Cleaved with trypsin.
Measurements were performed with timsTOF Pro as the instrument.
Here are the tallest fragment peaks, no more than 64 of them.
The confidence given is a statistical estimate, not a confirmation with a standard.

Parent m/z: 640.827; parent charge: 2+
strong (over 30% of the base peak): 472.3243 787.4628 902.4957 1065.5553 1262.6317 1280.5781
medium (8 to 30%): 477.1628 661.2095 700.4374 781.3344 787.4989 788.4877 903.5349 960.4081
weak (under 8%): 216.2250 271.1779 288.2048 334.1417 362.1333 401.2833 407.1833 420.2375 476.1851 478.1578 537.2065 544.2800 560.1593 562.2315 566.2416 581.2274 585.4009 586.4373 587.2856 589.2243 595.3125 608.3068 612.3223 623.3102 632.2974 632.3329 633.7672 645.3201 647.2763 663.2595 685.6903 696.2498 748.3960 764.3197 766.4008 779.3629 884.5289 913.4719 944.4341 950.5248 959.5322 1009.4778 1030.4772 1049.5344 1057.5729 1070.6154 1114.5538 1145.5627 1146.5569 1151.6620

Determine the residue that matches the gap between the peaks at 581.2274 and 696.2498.
The residue mass of aspartate (D) is 115.0269, which matches the gap of 115.0224.

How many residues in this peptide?
It contains 11 residues.

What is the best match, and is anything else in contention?
TNYDSDIALIR
Assignment confidence: 99%

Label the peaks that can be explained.
902.50,y8
1065.56,y9
787.46,y7
472.32,y4
477.16,b4-NH3
700.44,y6
585.40,y5
581.23,b5
401.28,y3
476.19,b4-H2O
696.25,b6
271.18,y2-NH3
288.20,y2
362.13,b3-NH3

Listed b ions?
b5 and b6.

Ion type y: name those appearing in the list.
y2, y3, y4, y5, y6, y7, y8 and y9.